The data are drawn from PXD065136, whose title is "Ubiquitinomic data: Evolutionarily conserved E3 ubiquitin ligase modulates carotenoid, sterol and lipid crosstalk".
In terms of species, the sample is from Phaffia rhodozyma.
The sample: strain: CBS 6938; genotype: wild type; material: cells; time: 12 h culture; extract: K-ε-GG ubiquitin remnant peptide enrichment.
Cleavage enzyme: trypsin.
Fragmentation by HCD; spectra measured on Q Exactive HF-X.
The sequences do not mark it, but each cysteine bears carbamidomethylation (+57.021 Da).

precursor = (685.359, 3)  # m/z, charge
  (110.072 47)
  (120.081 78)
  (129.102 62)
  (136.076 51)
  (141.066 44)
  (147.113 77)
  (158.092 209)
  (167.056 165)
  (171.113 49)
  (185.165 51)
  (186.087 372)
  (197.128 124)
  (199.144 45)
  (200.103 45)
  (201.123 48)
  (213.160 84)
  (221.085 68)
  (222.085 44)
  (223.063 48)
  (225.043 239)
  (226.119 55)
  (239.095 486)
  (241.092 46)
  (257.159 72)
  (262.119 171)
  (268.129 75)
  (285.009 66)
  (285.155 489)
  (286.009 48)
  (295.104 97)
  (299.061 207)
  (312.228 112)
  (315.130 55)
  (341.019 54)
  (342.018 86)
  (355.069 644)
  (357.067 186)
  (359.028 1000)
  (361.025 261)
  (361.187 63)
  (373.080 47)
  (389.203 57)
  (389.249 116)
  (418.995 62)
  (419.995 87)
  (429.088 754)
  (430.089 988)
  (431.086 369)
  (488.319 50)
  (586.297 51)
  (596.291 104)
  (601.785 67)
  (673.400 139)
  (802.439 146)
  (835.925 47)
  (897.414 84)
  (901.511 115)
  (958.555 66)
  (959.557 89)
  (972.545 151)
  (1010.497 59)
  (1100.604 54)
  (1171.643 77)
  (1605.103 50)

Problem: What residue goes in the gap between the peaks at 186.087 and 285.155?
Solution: Between the peaks lies a gap of 99.068, matching valine (V), for which the residue mass is 99.068.

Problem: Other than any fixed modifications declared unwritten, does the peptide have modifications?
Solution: Yes, report a diglycine remnant of ubiquitin on K19.

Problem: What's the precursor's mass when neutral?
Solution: Taking the proton mass 1.00728 off the m/z and then multiplying by 3 gives 2053.055 Da.

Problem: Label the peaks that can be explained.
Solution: 147.113 [y1], 389.249 [y2], 488.319 [y3], 673.400 [y5], 802.439 [y6], 901.511 [y7], 972.545 [y8], 1100.604 [y9], 1171.643 [y10], 835.925 [y16^2], 186.087 [b2], 285.155 [b3], 129.102 [y1-H2O], 268.129 [b3-NH3], 158.092 [a2], 257.159 [a3], 315.130 [internal EGQ]

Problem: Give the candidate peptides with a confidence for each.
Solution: {"NAVVGQAGDAAQAVEGQVK[+114.0429]K": "very strong, 98%"}

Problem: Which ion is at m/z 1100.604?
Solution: For m/z 1100.604, the assignment is y9: the last 9 residues (QAVEGQVKK), charge 1+.